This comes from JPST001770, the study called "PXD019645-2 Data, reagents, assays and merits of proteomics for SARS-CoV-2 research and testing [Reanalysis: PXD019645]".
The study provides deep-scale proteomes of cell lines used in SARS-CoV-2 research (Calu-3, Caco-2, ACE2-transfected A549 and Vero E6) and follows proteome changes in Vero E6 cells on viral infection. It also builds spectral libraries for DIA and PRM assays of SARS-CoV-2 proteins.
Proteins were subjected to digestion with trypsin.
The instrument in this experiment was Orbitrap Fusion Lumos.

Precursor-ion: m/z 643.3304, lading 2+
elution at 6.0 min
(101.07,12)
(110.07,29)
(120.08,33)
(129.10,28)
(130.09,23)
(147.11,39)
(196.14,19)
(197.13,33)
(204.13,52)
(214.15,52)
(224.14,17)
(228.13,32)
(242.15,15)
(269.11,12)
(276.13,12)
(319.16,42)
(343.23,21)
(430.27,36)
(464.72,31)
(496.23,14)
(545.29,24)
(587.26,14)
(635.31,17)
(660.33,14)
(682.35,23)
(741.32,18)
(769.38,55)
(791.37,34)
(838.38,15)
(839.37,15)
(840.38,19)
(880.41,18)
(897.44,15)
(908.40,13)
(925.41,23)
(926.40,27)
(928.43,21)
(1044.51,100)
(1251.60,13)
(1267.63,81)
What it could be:
- QLFQSHDSPVK, near certain
Calculated mass: 1284.6463 Da; Bonds covered: 8 of 10; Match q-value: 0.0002; Precursor neutral mass: 1284.646 Da; Stretches of unproven order: Q1-L2, P9-V10
Matched peaks:
1044.51: y9
769.38: y7
214.15: a2
147.11: y1
430.27: y4
120.08: imm. F
197.13: int PV
110.07: imm. H
129.10: y1-H2O
926.40: b8-NH3
545.29: y5
682.35: y6
925.41: b8-H2O
130.09: y1-NH3
343.23: y3
880.41: y8-NH3
224.14: b2-H2O
242.15: b2
839.37: b7-NH3
897.44: y8
838.38: b7-H2O
101.07: a1
276.13: int FQ